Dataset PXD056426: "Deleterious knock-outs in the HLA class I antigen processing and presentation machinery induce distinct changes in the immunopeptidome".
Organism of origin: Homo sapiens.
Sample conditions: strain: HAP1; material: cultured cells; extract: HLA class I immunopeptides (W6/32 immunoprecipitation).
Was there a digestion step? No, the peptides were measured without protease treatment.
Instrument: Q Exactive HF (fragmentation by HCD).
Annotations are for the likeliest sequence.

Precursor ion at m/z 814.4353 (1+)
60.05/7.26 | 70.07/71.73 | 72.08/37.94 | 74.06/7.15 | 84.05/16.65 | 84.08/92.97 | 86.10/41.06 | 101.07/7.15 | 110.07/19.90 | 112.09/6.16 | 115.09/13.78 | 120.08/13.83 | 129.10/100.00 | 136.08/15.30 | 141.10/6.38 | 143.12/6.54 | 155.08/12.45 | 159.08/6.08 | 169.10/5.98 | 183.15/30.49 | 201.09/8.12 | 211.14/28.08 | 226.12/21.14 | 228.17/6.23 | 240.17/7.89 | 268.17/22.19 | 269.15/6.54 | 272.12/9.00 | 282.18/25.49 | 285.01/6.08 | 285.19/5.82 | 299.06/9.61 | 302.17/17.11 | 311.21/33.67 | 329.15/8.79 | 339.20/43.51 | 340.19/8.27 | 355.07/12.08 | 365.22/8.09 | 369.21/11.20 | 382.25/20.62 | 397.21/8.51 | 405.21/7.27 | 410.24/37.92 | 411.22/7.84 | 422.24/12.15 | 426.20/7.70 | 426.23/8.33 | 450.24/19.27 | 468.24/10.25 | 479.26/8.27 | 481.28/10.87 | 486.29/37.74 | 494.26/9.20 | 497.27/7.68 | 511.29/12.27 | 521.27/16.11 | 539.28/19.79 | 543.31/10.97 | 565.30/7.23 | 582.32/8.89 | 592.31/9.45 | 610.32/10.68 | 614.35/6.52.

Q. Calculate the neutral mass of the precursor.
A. That works out to 813.428 Da: (m/z − 1.00728) × 1.

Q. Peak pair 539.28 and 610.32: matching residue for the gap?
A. They sit 71.04 apart, and that matches alanine (A) (residue mass 71.04).

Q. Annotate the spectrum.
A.
- 486.29: y5
- 543.31: y6 +G
- 614.35: y7 +A
- 201.09: b2 +AE
- 272.12: b3 +A
- 329.15: b4 +G
- 426.20: b5 +P
- 539.28: b6 +L
- 610.32: b7 +A
- 521.27: b6-H2O
- 592.31: b7-H2O
- 511.29: a6
- 582.32: a7
- 226.12: AGP internal
- 268.17: GPL internal
- 282.18: PLA internal
- 339.20: AGPL internal
- 369.21: PLAS internal
- 60.05: imm S
- 70.07: imm P
- 72.08: imm V
- 84.05: imm E-H2O
- 86.10: imm L/I

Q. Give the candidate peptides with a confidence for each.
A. AEAGPLASV
Estimated confidence: 99%
Competing matches: -

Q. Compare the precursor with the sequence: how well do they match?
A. Error in ppm: +5.9 (calculated m/z 814.4305).

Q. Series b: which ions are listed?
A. b2, b3, b4, b5, b6 and b7.

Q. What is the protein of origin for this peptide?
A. Zinc finger CCCH-type antiviral protein 1-like (ZC3HAV1L, Q96H79), residues 277 to 285.

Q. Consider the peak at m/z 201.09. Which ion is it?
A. The identity of the m/z 201.09 peak is b2: the first 2 residues (AE), charge 1+.